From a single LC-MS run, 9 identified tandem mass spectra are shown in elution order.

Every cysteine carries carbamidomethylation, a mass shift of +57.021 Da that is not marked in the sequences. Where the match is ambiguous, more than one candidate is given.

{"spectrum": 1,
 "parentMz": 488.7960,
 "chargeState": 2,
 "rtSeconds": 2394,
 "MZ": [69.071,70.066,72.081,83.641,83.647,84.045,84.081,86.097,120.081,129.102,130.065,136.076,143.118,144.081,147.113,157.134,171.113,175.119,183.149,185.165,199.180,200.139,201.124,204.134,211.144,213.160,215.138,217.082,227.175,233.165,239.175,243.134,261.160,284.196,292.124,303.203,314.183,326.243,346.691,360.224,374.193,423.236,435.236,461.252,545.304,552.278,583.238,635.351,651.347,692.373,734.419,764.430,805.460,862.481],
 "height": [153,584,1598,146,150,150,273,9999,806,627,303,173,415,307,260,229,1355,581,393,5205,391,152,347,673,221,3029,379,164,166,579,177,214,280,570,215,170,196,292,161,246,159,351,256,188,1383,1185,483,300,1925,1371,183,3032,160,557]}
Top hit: VIIVETFR
How sure: 98%
Modified residues: none | Protein match: Acyl-coenzyme A oxidase (PSYICH_LOCUS4489, A0A9P0G630) | Protein positions: 538-545 | Residues the ladder does not order: V1-I2, T6-F7
Peak identities: 72.081 immonium V; 84.045 immonium E-18; 86.097 immonium L/I; 120.081 immonium F; 175.119 y1; 185.165 a2; 199.180 int II-28; 213.160 b2; 227.175 int II; 326.243 b3; 423.236 y3; 552.278 y4; 651.347 y5; 764.430 y6

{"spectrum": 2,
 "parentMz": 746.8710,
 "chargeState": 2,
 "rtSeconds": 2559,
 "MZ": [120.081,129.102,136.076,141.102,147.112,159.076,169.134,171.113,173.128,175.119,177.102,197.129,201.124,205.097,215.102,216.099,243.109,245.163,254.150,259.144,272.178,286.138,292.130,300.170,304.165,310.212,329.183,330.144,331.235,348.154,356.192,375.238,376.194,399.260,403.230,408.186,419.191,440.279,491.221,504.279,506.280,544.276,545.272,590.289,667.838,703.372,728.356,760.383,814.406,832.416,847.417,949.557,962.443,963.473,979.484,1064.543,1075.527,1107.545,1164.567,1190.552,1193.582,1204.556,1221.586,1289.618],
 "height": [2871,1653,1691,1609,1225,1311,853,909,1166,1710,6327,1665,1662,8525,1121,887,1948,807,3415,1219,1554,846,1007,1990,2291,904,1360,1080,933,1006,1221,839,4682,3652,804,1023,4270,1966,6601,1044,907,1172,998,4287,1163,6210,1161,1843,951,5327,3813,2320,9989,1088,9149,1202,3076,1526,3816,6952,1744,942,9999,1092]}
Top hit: ASIGGQFELVDSNR
How sure: 99%
Modified residues: none | Protein match: Uncharacterized protein (PSYICH_LOCUS3955, A0A9P0G981) | Protein positions: 99-112 | Residues the ladder does not order: A1-S2, S12-N13
Peak identities: 120.081 immonium F; 159.076 b2; 171.113 int IG; 173.128 int SI-28; 175.119 y1; 201.124 int SI; 215.102 int VD; 243.109 int GGQ; 254.150 b3-18; 329.183 b4; 356.192 int IGGQ; 376.194 y3; 491.221 y4; 545.272 y9-18(2+); 590.289 y5; 667.838 y12(2+); 703.372 y6; 814.406 y7-18; 832.416 y7; 979.484 y8; 1107.545 y9; 1164.567 y10; 1204.556 y11-17; 1221.586 y11
Apparently also in the isolation window: GFVDIDSGNEEALK (2+), giving 147.112 y1; 205.097 b2; 304.165 b3; 331.235 y3; 419.191 b4; 760.383 y7; 847.417 y8; 962.443 y9; 1075.527 y10; 1190.552 y11; 1289.618 y12

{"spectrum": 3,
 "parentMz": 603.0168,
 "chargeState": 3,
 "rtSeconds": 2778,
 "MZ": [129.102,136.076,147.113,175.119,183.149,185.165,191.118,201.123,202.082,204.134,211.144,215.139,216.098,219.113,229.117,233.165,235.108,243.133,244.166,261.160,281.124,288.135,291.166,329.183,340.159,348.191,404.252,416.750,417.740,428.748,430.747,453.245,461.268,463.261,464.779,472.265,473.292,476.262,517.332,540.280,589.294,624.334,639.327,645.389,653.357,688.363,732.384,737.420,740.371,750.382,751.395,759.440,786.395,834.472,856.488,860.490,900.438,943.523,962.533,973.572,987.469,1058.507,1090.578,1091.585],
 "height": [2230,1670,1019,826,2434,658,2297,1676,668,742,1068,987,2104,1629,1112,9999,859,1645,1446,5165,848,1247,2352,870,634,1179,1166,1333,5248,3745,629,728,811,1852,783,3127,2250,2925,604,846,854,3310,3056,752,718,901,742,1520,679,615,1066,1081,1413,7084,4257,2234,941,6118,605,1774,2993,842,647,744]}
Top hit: KLKVDEFLPIYSQVK
How sure: 90%
Modified residues: none | Protein match: Myosin light chain alkali (PSYICH_LOCUS12988, A0A9P0GK47) | Protein positions: 61-75 | Residues the ladder does not order: K1-F7, S12-V14
Peak identities: 129.102 y1-18; 136.076 immonium Y; 147.113 y1; 417.740 y7(2+); 430.747 b7(2+); 461.268 y4; 589.294 int PIYSQ; 624.334 y5; 688.363 int PIYSQV; 737.420 y6; 834.472 y7; 860.490 b7; 973.572 b8
Apparently also in the isolation window: LFSPNQLISGK (2+), giving 204.134 y2; 261.160 b2; 291.166 y3; 348.191 b3; 404.252 y4; 517.332 y5; 645.389 y6; 759.440 y7; 856.488 y8; 943.523 y9

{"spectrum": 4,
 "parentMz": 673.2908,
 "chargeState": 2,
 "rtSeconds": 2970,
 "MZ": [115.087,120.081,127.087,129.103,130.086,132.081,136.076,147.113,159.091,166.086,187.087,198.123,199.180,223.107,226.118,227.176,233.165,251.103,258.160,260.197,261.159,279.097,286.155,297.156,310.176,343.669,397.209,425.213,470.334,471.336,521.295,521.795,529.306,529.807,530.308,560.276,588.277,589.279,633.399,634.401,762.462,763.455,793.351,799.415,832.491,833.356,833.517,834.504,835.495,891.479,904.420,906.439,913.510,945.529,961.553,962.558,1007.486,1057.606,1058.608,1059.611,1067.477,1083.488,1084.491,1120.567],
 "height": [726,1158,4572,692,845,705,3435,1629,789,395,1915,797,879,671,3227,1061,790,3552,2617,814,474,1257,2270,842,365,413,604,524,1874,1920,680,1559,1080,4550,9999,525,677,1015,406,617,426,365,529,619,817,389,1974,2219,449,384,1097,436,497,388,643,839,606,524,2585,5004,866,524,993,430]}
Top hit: DYYASWYSYK
How sure: 99%
Modified residues: none | Residues the ladder does not order: D1-Y2, A4-W6
Peak identities: 129.103 y1-18; 130.086 y1-17; 136.076 immonium Y; 147.113 y1; 159.091 immonium W; 251.103 a2; 279.097 b2; 310.176 y2; 397.209 y3; 560.276 y4; 904.420 y7; 1067.477 y8
Apparently also in the isolation window: VWPQAQYPLIK (2+), giving 260.197 y2; 286.155 b2; 470.334 y4; 633.399 y5; 832.491 y7; 1057.606 y9

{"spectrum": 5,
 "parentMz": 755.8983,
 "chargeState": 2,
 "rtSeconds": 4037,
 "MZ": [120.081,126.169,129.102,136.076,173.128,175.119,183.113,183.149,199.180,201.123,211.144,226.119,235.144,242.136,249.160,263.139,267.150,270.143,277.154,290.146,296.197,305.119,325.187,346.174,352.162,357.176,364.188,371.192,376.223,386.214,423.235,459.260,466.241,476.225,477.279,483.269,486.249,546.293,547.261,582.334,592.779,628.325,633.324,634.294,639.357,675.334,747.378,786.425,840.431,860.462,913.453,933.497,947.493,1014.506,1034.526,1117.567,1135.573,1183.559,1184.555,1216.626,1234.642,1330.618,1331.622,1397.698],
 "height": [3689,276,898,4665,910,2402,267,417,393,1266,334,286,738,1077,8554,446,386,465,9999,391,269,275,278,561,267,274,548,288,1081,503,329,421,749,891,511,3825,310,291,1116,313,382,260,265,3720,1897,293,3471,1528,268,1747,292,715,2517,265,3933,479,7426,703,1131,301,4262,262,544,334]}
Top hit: LYVTSSLLSAWDR
How sure: 99%
Modified residues: none | Protein match: Methanethiol oxidase (PSYICH_LOCUS6523, A0A9P0CSW1) | Protein positions: 402-414 | Residues the ladder does not order: none
Peak identities: 136.076 immonium Y; 173.128 int VT-28; 175.119 y1; 183.113 int VT-18; 201.123 int VT; 235.144 int YV-28; 249.160 a2; 263.139 int YV; 277.154 b2; 290.146 y2; 346.174 int YVT-18; 364.188 int YVT; 376.223 b3; 459.260 b4-18; 476.225 y3; 546.293 b5-18; 547.261 y4; 633.324 b6-18; 634.294 y5; 747.378 y6; 860.462 y7; 947.493 y8; 1034.526 y9; 1117.567 y10-18; 1135.573 y10; 1216.626 y11-18; 1234.642 y11; 1397.698 y12

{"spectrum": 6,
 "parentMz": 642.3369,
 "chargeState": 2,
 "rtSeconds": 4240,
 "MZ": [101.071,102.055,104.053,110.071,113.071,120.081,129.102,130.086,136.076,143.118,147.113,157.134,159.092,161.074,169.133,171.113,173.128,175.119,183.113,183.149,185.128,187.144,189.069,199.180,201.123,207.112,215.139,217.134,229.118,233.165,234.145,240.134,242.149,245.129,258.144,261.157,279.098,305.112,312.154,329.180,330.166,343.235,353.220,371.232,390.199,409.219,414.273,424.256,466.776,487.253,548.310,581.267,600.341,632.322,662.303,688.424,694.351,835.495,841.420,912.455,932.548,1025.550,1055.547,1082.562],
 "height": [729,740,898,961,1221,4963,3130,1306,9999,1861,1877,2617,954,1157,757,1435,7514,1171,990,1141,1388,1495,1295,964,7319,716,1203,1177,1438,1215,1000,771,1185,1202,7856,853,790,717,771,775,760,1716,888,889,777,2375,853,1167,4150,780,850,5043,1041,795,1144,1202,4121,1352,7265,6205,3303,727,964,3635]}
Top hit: DITIDLQFYR
How sure: 90%
Modified residues: none | Protein match: Vitellogenin domain-containing protein (PSYICH_LOCUS4632, A0A9P0G871) | Protein positions: 1391-1400 | Residues the ladder does not order: D1-I2, D5-Y9
Peak identities: 101.071 immonium Q; 120.081 immonium F; 136.076 immonium Y; 175.119 y1; 201.123 a2; 229.118 b2; 312.154 b3-18; 330.166 b3; 841.420 y6; 1055.547 y8

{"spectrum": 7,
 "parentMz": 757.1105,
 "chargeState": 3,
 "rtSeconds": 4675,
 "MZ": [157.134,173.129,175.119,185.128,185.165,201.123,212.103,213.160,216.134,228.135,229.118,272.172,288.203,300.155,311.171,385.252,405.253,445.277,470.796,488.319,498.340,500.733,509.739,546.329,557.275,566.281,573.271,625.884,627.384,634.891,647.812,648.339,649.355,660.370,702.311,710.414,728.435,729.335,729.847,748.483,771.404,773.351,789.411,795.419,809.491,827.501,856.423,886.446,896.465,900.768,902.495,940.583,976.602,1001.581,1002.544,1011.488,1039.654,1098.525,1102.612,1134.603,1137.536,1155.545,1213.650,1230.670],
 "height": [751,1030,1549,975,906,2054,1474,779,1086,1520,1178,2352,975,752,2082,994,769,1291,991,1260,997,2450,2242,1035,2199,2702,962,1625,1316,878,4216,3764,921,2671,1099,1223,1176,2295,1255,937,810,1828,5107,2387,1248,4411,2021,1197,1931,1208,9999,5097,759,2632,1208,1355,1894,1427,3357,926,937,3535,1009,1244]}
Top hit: SKVQALTVIVQTVIENTGGALK
How sure: 99%
Modified residues: none | Protein match: Fatty acid synthase (PSYICH_LOCUS15116, A0A9P0DBQ1) | Protein positions: 1144-1165 | Residues the ladder does not order: S1-K2, V3-L6, T12-V13, G18-K22
Peak identities: 157.134 int AL-28; 173.129 int TV-28; 185.128 int AL; 185.165 int VI-28; 201.123 int TV; 213.160 int VI; 216.134 b2; 228.135 int VQ; 405.253 b8-18(2+); 445.277 y5; 470.796 b9(2+); 546.329 y6; 625.884 b12-18(2+); 627.384 b6; 660.370 y7; 710.414 b7-18; 728.435 b7; 771.404 y8-18; 789.411 y8; 809.491 b8-18; 827.501 b8; 902.495 y9; 940.583 b9; 1039.654 b10; 1102.612 y11; 1213.650 y12-17; 1230.670 y12

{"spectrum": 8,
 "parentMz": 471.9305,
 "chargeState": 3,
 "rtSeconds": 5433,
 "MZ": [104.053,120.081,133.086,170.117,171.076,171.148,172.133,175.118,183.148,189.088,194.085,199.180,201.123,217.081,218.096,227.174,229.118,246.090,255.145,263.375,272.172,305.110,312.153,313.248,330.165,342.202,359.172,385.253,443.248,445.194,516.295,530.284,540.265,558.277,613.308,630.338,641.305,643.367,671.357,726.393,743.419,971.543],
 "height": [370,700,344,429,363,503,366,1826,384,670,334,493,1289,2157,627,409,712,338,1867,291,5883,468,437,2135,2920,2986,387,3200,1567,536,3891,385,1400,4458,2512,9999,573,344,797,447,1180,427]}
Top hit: TDLLDILNMIPR
How sure: 99%
Modified residues: none | Protein match: Uncharacterized protein (PSYICH_LOCUS13462, A0A9P0GL72) | Protein positions: 42-53 | Residues the ladder does not order: T1-D2
Peak identities: 104.053 immonium M; 175.118 y1; 189.088 a2; 199.180 int LL-28; 201.123 int DL-28; 217.081 b2; 218.096 int NM-28; 227.174 int LL; 229.118 int DL; 246.090 int NM; 255.145 y2-17; 272.172 y2; 312.153 b3-18; 330.165 b3; 342.202 int DLL; 359.172 int LNM; 385.253 y3; 443.248 b4; 516.295 y4; 530.284 a5; 540.265 b5-18; 558.277 b5; 613.308 y5-17; 630.338 y5; 643.367 a6; 671.357 b6; 726.393 y6-17; 743.419 y6; 971.543 y8

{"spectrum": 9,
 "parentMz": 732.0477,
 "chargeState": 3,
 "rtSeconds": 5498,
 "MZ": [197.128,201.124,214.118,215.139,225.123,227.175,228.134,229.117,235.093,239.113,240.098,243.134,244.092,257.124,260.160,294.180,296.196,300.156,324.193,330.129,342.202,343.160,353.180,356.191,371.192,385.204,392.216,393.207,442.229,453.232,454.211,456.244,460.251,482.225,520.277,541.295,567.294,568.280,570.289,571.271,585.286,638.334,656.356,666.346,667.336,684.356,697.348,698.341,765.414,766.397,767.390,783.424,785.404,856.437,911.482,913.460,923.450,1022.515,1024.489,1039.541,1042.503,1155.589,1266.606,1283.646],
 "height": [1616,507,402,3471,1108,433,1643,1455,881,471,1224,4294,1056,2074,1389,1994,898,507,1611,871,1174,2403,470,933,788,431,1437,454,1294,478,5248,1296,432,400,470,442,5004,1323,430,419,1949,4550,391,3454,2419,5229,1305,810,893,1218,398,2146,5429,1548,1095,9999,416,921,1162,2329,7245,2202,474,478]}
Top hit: ELVENVVQQLEGAFALCFK
How sure: 99%
Modified residues: only the fixed ones | Protein match: glutamine--fructose-6-phosphate transaminase (isomerizing) (PSYICH_LOCUS6960, A0A9P0CR96) | Protein positions: 162-180 | Residues the ladder does not order: E1-L2, E4-N5, F18-K19
Peak identities: 201.124 int VE-28; 214.118 int NV; 215.139 a2; 225.123 b2-18; 228.134 int VQ; 229.117 int VE; 243.134 b2; 244.092 int EN; 257.124 int QQ; 294.180 y2; 300.156 int LEG; 324.193 b3-18; 342.202 b3; 343.160 int VEN; 353.180 int QLE-18; 356.191 int VQQ; 371.192 int QLE; 393.207 y6(2+); 442.229 int VENV; 453.232 b4-18; 454.211 y3; 456.244 int LVEN; 567.294 y4; 585.286 b5; 638.334 y5; 666.346 b6-18; 667.336 b6-17; 684.356 b6; 697.348 y12-18(2+); 765.414 b7-18; 766.397 b7-17; 783.424 b7; 785.404 y6; 856.437 y7; 911.482 b8; 913.460 y8; 1022.515 b9-17; 1024.489 y9-18; 1039.541 b9; 1042.503 y9; 1155.589 y10; 1283.646 y11

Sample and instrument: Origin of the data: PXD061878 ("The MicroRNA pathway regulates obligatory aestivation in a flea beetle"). Organism(s): Psylliodes chrysocephalus. Digestion: trypsin. Spectra were acquired by HCD fragmentation; the instrument was Q Exactive.